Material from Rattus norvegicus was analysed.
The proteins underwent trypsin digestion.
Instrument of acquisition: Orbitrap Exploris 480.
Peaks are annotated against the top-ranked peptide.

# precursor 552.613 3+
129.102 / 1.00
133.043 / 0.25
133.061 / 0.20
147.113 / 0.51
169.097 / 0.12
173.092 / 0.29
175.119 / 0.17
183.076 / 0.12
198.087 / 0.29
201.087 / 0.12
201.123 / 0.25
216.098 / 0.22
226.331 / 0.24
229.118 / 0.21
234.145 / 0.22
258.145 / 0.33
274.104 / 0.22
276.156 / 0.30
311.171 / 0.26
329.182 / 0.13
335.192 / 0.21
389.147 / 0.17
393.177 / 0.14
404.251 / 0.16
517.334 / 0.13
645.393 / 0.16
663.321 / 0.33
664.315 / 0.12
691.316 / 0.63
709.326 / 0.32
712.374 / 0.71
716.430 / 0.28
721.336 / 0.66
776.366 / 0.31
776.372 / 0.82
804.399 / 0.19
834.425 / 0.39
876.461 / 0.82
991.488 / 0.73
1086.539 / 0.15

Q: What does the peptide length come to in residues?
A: Residues: 15.

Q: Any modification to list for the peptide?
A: Negative.

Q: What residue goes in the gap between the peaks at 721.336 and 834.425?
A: Here the gap is 113.089, a match for leucine or isoleucine (L/I) with its residue mass of 113.084.

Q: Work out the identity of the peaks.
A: y1 +K 147.113, y2 +E 276.156, y6 664.315, y7 +G 721.336, y8 +L 834.425, b2 +EA 201.087, b6 709.326, y1-H2O 129.102, y2-H2O 258.145, b2-H2O 183.076, b6-H2O 691.316, b7-H2O 804.399, a2 173.092

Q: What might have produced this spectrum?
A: {"EANKEHLLGSTAEEK": "high, 99%"}
Likely also present: LDC[Carbamidomethyl]AQLKEK (2+), giving b2 229.118, b3 389.147, y3 404.251, y4 517.334, y5 645.393, y6 716.430, y7 876.461, y8 991.488